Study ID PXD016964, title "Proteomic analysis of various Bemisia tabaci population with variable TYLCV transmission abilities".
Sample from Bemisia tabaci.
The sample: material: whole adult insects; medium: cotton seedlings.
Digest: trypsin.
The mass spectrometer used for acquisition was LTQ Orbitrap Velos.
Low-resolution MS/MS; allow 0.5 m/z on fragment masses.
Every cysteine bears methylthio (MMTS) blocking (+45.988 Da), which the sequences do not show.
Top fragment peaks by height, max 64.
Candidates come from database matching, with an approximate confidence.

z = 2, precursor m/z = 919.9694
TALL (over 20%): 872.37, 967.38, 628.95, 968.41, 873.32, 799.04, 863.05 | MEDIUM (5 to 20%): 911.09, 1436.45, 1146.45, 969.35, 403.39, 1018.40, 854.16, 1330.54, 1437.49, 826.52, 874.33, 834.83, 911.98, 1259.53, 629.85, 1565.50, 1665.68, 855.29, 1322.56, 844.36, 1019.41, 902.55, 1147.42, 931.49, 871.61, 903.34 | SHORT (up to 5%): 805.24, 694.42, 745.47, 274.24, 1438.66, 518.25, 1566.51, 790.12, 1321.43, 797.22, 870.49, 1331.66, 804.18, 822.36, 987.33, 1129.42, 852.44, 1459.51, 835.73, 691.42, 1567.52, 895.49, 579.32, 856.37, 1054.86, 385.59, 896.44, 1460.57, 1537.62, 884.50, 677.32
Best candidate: AVPLSDLRDPQEDEVR
Estimated confidence: 99%
PTMs: none
Monoisotopic mass: 1837.9170 Da
Precursor mass error: +3.9 ppm
Backbone bonds with an ion: 8 of 15
Species: Bemisia tabaci
Observed mass: 1837.924 Da
Matched peaks:
274.24 → y(2)
403.39 → y(3)
518.25 → y(4)
628.95 → y(10)^2
834.83 → y(14)^2
852.44 → b(8)
854.16 → y(7)-H2O
872.37 → y(7)
873.32 → y(7) isotope
884.50 → y(15)^2
911.09 → parent-H2O^2
967.38 → b(9)
968.41 → b(9) isotope
987.33 → y(8)
1321.43 → b(12)
1436.45 → b(13)
1437.49 → b(13) isotope
1537.62 → a(14)
1565.50 → b(14)
1566.51 → b(14) isotope